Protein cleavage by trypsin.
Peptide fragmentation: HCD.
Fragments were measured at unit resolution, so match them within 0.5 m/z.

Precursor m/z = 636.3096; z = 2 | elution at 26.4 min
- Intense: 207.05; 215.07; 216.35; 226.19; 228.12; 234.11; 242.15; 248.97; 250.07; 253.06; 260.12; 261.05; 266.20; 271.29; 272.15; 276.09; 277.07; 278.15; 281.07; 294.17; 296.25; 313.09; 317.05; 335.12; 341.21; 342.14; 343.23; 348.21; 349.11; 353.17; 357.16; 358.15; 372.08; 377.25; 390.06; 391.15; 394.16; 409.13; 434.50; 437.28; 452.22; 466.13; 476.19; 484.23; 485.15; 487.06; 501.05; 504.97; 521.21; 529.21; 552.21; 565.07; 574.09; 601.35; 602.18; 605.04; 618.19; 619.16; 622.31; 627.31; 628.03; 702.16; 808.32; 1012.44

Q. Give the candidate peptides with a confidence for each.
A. SATGFSVSTEASK
How sure: 0.98

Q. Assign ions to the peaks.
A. 234.11 = y2, 242.15 = b3-H2O, 260.12 = b3, 317.05 = b4, 622.31 = y6, 627.31 = p-H2O(2+), 808.32 = y8, 1012.44 = y10

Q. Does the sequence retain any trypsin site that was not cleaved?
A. No.

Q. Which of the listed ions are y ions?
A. y2, y6, y8 and y10.